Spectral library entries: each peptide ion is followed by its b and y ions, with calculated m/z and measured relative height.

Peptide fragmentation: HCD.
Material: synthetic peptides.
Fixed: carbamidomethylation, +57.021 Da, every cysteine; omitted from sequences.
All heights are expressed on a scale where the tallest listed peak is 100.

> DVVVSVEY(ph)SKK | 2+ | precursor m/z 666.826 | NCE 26
147.113:4 = y1; 215.103:54 = b2; 314.171:79 = b3; 362.240:3 = y3; 413.239:17 = b4; 417.194:2 = y6^2+; 460.710:8 = y7^2+; 500.271:7 = b5
510.244:29 = y8^2+; 559.778:58 = y9^2+; 605.269:9 = y4; 609.312:5 = y10^2+; 734.312:22 = y5; 833.380:22 = y6; 920.412:100 = y7; 1019.481:55 = y8
1118.549:16 = y9

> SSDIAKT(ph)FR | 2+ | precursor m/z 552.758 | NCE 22
175.071:8 = b2; 175.119:22 = y1; 290.098:49 = b3; 322.187:100 = y2; 403.182:31 = b4; 408.212:31 = y6^2+; 465.726:49 = y7^2+; 474.219:32 = b5
503.201:14 = y3; 509.242:22 = y8^2+; 602.314:17 = b6; 631.296:32 = y4; 702.333:94 = y5; 783.328:44 = b7; 815.418:13 = y6; 930.444:14 = y7

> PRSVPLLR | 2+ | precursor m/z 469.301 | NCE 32
175.119:100 = y1; 220.634:2 = b4^2+; 254.161:22 = b2; 269.161:18 = b5^2+; 288.203:4 = y2; 325.703:6 = b6^2+; 341.193:5 = b3; 382.245:3 = b7^2+
420.774:15 = y7^2+; 440.262:22 = b4; 498.340:37 = y4; 537.314:2 = b5; 597.408:10 = y5; 650.398:61 = b6; 684.440:70 = y6; 763.482:37 = b7

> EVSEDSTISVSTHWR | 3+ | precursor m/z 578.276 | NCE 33
175.119:27 = y1; 229.118:15 = b2; 249.632:2 = y3^2+; 300.156:5 = y4^2+; 316.150:2 = b3; 343.672:5 = y5^2+; 361.198:15 = y2; 393.206:7 = y6^2+
436.722:21 = y7^2+; 493.264:15 = y8^2+; 498.257:9 = y3; 543.788:9 = y9^2+; 587.304:16 = y10^2+; 599.305:17 = y4; 644.818:28 = y11^2+; 686.337:57 = y5
709.339:6 = y12^2+; 752.855:20 = y13^2+; 785.405:26 = y6; 872.437:100 = y7; 985.521:24 = y8; 1086.569:7 = y9; 1173.601:5 = y10; 1288.628:4 = y11

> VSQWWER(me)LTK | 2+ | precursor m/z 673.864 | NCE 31
147.113:11 = y1; 248.160:8 = y2; 315.166:12 = b3; 501.246:8 = b4; 531.361:15 = y4; 580.814:27 = y8^2+; 624.330:100 = y9^2+; 660.404:32 = y5
846.483:93 = y6; 986.484:9 = b7; 1032.562:87 = y7; 1160.621:14 = y8; 1247.653:10 = y9

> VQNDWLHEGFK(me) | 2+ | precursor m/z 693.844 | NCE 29
161.128:8 = y1; 228.134:73 = b2; 342.177:8 = b3; 365.218:32 = y3; 457.204:19 = b4; 465.745:6 = y7^2+; 494.261:36 = y4; 580.280:35 = y9^2+
631.320:75 = y5; 644.309:26 = y10^2+; 744.404:58 = y6; 893.426:5 = b7; 930.483:43 = y7; 1045.510:25 = y8; 1159.553:100 = y9

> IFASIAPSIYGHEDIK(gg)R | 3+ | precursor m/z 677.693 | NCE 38
175.119:38 = y1; 261.160:74 = b2; 332.197:12 = b3; 417.257:19 = y2; 419.229:6 = b4; 456.238:18 = y6^2+; 484.749:14 = y7^2+; 530.341:48 = y3
566.281:21 = y8^2+; 622.823:14 = y9^2+; 629.335:3 = b12^2+; 645.368:30 = y4; 666.339:21 = y10^2+; 714.865:66 = y11^2+; 750.384:21 = y12^2+; 774.410:36 = y5
911.469:44 = y6; 968.491:100 = y7; 1131.554:88 = y8; 1244.638:13 = y9; 1331.670:29 = y10; 1428.723:69 = y11; 1499.760:10 = y12

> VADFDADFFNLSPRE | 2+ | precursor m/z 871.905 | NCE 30
171.113:31 = b2; 286.140:78 = b3; 304.162:4 = y2; 401.214:70 = y3; 433.208:8 = b4; 488.246:100 = y4; 548.235:16 = b5; 601.330:24 = y5
619.272:6 = b6; 715.373:46 = y6; 734.299:10 = b7; 862.442:58 = y7; 881.368:4 = b8; 1009.510:51 = y8; 1028.436:2 = b9; 1124.537:55 = y9
1142.479:1 = b10; 1195.574:46 = y10; 1255.563:3 = b11; 1310.601:46 = y11; 1457.670:14 = y12; 1572.697:14 = y13; 1643.734:3 = y14

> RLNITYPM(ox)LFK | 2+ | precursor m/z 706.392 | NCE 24
147.113:29 = y1; 294.181:71 = y2; 407.265:29 = y3; 429.745:14 = b7^2+; 503.263:57 = b8^2+; 559.805:29 = b9^2+; 633.339:14 = b10^2+; 651.353:57 = y5
761.430:100 = b6; 814.417:14 = y6; 1005.519:43 = b8; 1118.603:86 = b9; 1265.671:57 = b10

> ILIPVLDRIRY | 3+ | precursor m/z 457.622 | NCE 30
227.175:27 = b2; 304.187:5 = y4^2+; 418.243:1 = y6^2+; 467.777:2 = y7^2+; 516.303:100 = y8^2+; 572.846:73 = y9^2+; 607.367:3 = y4; 629.388:36 = y10^2+

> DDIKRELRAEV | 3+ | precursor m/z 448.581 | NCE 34
118.086:8 = y1; 231.061:12 = b2; 314.674:2 = b5^2+; 436.751:21 = y7^2+; 474.267:4 = y4; 500.799:100 = y8^2+; 513.788:2 = b8^2+; 557.341:93 = y9^2+
587.351:6 = y5; 613.828:7 = b10^2+; 614.854:31 = y10^2+; 716.394:5 = y6

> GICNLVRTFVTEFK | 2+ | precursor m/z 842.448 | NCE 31
147.113:38 = y1; 171.113:3 = b2; 294.181:100 = y2; 331.143:8 = b3; 423.224:16 = y3; 445.186:6 = b4; 457.747:2 = b8^2+; 524.271:43 = y4
531.282:7 = b9^2+; 558.270:8 = b5; 580.816:9 = b10^2+; 623.340:11 = y5; 631.340:7 = b11^2+; 657.339:4 = b6; 677.380:2 = y11^2+; 695.861:4 = b12^2+
757.395:29 = y12^2+; 769.395:2 = b13^2+; 770.408:4 = y6; 813.440:11 = b7; 813.937:2 = y13^2+; 871.456:8 = y7; 914.488:8 = b8; 1027.557:13 = y8
1061.556:18 = b9; 1126.625:11 = y9; 1160.625:43 = b10; 1239.710:4 = y10; 1261.672:20 = b11; 1353.753:9 = y11; 1390.715:74 = b12; 1513.783:4 = y12
1537.783:19 = b13